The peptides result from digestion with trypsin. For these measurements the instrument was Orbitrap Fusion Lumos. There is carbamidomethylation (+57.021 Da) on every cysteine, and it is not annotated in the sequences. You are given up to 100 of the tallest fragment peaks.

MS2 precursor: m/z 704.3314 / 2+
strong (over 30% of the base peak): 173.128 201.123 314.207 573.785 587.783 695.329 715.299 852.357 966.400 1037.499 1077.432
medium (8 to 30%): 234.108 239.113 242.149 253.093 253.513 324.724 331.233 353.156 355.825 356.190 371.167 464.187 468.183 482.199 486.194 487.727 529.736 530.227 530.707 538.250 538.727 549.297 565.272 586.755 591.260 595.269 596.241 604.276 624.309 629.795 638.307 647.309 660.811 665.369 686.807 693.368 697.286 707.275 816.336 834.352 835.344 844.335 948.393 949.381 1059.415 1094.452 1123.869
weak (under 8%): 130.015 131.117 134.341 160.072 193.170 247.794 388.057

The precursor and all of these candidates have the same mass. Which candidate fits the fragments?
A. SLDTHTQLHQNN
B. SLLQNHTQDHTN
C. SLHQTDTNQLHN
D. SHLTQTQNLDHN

B
b and y ions matched: 4 for A, 15 for B, 4 for C and 2 for D.

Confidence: confident
Assigned peaks: {"173.128": "a2", "201.123": "b2", "966.400": "y8", "1037.499": "b9", "852.357": "y7", "715.299": "y6", "695.329": "precursor-H2O^2+", "314.207": "b3", "1077.432": "y9-NH3", "587.783": "b10^2+", "234.108": "y2", "371.167": "y3", "242.149": "internal LQ", "949.381": "y8-NH3", "638.307": "b11^2+", "468.183": "y4-H2O", "353.156": "y3-H2O", "697.286": "y6-H2O", "693.368": "b6", "595.269": "y10-H2O^2+", "604.276": "y10^2+", "834.352": "y7-H2O", "1094.452": "y9", "665.369": "a6", "596.241": "y5-H2O", "486.194": "y4", "948.393": "y8-H2O", "239.113": "internal HT", "629.795": "b11-NH3^2+", "538.727": "y9-H2O^2+", "482.199": "internal HTQD", "660.811": "y11^2+", "356.190": "internal LQN", "253.093": "internal DH"}